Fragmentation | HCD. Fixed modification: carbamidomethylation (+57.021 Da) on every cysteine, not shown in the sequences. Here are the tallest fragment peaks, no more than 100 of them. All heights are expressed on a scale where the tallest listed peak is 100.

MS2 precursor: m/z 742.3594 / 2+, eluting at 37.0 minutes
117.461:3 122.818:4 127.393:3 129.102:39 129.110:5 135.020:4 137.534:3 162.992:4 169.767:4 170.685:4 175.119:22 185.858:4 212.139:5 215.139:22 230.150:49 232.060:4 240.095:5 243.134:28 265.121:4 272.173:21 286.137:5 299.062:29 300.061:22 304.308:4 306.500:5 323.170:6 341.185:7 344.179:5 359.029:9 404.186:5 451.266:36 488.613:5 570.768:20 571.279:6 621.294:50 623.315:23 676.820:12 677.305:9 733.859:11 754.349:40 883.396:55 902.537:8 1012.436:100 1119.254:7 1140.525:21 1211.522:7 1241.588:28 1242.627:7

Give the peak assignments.
1012.436 → y8
883.396 → y7
621.294 → y10^2+
230.150 → TK internal
754.349 → y6
451.266 → y3
1241.588 → y10
243.134 → b2
623.315 → y5
215.139 → a2
175.119 → y1
1140.525 → y9
570.768 → y9^2+
676.820 → y11-H2O^2+
677.305 → y11-NH3^2+
212.139 → TK-H2O internal
344.179 → b3

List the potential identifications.
  IETKEEMGDYIR [confident, 99%]

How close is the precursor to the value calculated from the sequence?
With a calculated m/z of 742.3585, the error comes to +1.2 ppm.

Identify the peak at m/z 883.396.
At m/z 883.396: y7, corresponding to the last 7 residues (EMGDYIR), charge 1+.